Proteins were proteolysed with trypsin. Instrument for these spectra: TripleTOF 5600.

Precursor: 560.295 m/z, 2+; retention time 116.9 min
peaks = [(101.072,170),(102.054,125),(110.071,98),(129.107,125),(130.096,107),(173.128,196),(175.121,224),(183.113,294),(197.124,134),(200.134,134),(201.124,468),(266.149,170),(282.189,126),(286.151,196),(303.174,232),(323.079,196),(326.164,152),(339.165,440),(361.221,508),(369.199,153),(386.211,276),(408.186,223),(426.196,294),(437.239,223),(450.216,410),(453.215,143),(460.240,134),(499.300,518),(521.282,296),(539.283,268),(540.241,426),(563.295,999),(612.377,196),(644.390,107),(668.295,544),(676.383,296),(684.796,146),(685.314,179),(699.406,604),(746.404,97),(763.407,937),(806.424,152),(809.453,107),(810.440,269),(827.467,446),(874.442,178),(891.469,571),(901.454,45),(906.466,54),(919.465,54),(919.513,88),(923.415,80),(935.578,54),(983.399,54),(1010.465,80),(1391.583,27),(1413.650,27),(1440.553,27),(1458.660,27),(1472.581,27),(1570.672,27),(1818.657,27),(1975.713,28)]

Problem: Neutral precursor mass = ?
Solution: Mass (neutral) 1118.575 Da, computed as (m/z − 1.00728) × 2.

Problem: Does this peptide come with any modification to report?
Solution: Yes, oxidation on M7.

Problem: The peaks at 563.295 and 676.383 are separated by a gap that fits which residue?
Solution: A residue mass of 113.084, that of leucine or isoleucine (L/I), matches the observed gap of 113.088.

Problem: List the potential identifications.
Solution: EVQSILM[Oxidation]QR [near certain]

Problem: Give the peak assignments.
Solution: {"101.072": "imm Q", "102.054": "a1", "175.121": "y1", "201.124": "a2", "286.151": "y2-NH3", "303.174": "y2", "339.165": "b3-H2O", "386.211": "y3-CH4SO", "426.196": "b4-H2O", "437.239": "y7-H2O 2+", "450.216": "y3", "499.300": "y4-CH4SO", "539.283": "b5-H2O", "563.295": "y4", "612.377": "y5-CH4SO", "676.383": "y5", "763.407": "y6", "827.467": "y7-CH4SO", "874.442": "y7-NH3", "891.469": "y7"}

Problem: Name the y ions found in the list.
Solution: y1, y2, y3, y4, y5, y6 and y7.